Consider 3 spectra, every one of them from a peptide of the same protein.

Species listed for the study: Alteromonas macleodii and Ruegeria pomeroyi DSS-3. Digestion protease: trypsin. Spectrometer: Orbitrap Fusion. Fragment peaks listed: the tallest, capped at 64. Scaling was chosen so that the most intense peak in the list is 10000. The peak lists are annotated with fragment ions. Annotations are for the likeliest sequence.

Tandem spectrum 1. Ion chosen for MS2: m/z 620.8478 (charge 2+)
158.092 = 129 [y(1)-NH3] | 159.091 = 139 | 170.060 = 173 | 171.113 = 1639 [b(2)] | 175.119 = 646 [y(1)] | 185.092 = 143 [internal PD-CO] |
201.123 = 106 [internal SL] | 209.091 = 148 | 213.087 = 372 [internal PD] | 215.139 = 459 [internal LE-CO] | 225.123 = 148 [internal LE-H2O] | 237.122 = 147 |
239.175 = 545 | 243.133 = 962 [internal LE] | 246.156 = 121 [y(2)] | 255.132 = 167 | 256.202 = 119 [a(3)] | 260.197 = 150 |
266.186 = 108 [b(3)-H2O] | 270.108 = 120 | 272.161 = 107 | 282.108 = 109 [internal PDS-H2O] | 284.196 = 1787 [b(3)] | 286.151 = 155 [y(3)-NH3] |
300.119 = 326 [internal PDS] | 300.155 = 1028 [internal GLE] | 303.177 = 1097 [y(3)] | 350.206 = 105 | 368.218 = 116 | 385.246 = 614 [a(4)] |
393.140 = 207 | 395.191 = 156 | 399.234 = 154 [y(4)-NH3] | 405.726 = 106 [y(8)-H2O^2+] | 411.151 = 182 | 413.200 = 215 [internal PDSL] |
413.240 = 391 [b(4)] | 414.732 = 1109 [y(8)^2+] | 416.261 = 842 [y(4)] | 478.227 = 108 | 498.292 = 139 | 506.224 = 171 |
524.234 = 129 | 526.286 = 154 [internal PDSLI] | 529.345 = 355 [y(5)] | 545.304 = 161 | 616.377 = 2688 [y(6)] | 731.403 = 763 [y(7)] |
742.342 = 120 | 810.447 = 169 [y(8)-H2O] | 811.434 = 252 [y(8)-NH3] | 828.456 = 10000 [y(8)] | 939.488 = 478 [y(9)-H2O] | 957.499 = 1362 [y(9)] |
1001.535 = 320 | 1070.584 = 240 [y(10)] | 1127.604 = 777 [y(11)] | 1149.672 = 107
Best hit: LGLEPDSLIGAR [99%]

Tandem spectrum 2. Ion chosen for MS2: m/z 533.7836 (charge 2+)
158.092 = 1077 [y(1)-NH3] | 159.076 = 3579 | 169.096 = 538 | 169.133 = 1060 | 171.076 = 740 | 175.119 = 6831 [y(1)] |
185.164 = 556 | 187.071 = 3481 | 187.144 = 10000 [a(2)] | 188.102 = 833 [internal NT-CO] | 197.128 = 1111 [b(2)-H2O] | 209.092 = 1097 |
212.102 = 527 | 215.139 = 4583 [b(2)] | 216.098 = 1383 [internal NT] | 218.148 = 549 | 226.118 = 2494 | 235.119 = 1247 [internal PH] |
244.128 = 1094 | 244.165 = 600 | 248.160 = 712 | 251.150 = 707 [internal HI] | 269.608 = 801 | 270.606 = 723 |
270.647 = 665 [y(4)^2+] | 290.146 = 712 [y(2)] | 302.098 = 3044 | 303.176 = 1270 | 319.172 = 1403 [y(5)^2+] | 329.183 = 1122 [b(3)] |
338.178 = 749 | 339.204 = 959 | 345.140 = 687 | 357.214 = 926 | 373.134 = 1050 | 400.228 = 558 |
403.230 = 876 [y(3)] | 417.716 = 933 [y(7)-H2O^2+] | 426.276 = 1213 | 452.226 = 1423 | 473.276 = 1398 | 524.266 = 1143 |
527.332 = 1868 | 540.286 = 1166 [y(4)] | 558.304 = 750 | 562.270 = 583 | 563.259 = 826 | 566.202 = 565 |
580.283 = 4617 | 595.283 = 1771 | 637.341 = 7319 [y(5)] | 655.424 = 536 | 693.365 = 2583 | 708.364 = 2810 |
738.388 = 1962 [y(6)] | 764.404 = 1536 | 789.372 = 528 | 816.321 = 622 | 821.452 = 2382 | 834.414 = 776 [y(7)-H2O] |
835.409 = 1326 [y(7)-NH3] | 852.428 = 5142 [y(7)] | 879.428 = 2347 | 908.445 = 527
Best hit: TLNTPHIDR [99%]
Probably co-isolated: GEDAIQNYR, charge 2, m/z 533.25; its peaks: b(2) (187.071), b(3) (302.098), b(4) (373.134), y(3) (452.226), y(4) (580.283), y(5) (693.365), y(6) (764.404), y(7) (879.428)

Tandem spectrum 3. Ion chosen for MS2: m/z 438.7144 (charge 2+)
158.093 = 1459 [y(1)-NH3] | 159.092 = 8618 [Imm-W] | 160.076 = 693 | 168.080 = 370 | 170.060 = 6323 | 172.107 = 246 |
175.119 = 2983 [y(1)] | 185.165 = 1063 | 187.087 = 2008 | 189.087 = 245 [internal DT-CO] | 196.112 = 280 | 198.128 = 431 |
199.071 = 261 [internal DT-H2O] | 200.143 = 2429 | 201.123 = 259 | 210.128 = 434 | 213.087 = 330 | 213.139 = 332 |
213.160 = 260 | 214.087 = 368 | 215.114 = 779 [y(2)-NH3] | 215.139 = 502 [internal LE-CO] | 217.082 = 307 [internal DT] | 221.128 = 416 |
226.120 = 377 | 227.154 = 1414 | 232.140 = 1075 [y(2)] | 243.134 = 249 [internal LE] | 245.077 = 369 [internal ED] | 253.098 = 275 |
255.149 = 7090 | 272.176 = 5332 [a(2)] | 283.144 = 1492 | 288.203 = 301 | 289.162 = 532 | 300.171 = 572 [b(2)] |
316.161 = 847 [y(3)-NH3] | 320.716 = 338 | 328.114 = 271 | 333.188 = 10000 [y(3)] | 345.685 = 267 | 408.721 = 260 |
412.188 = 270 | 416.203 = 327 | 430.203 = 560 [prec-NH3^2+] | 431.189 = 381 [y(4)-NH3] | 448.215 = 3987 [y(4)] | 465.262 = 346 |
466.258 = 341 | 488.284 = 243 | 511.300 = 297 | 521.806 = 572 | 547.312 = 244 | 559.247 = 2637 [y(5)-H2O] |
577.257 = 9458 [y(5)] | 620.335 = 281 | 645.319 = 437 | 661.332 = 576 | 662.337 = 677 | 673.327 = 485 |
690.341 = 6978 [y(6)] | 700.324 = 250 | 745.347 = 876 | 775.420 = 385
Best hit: WLEDTGR [99%]

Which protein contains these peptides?
Sulfatase family protein (SPO3593, Q5LMH0, Ruegeria pomeroyi).

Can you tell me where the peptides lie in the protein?
TLNTPHIDR (23-31), LGLEPDSLIGAR (110-121), WLEDTGR (309-315).

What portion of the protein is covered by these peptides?
Coverage by residue: 28 of 552 (5%).